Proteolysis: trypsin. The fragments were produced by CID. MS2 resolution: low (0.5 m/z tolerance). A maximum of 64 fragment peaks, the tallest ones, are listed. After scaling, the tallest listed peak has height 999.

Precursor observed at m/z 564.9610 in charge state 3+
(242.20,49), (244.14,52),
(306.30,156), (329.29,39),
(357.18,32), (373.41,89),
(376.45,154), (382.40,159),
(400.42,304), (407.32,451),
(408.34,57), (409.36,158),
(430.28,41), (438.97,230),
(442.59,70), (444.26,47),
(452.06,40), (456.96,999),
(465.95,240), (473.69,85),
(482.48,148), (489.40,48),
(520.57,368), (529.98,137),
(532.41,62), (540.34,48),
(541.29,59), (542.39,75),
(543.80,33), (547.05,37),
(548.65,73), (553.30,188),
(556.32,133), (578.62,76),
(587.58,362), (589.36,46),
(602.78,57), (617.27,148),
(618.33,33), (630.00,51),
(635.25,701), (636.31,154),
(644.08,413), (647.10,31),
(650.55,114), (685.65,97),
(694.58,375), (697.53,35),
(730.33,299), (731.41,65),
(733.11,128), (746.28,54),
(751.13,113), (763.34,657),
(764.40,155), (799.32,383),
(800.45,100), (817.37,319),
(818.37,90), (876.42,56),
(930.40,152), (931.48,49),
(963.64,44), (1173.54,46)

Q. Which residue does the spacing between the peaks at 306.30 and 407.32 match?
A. A difference of 101.02 is observed; it matches threonine (T), residue mass 101.05.

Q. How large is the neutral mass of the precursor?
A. The expression (m/z − 1.00728) × 3 evaluates to 1691.861 Da.

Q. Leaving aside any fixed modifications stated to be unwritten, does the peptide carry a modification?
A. Yes. Reportable: a TMT 6/10/11-plex tag on the N-terminus.

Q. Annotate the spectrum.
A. 306.30 -> y2, 382.40 -> y6^2, 407.32 -> y3, 408.34 -> y3 M+1, 409.36 -> b5^2, 438.97 -> y7^2, 456.96 -> b6-18^2, 465.95 -> b6^2, 473.69 -> y8-17^2 or y8-18^2, 482.48 -> y8^2, 529.98 -> b7^2 or y9-18^2, 587.58 -> b8^2, 589.36 -> a3, 617.27 -> b3, 635.25 -> y5, 636.31 -> y5 M+1, 644.08 -> b9^2, 694.58 -> b10^2, 730.33 -> b4, 731.41 -> b4 M+1, 746.28 -> y6-17, 751.13 -> b11-18^2, 763.34 -> y6, 764.40 -> y6 M+1, 799.32 -> b5-18, 800.45 -> b5-18 M+1, 817.37 -> b5, 818.37 -> b5 M+1, 876.42 -> y7, 930.40 -> b6, 931.48 -> b6 M+1, 1173.54 -> b8

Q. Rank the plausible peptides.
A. [+229.1629]-EEELSLQDITMR (confidence 99%)

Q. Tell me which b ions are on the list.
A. b3, b4, b5, b6, b8, b9 and b10.

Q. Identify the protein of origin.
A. Actin-binding protein WASF1 (WASF1, Q92558), residues 87 to 98.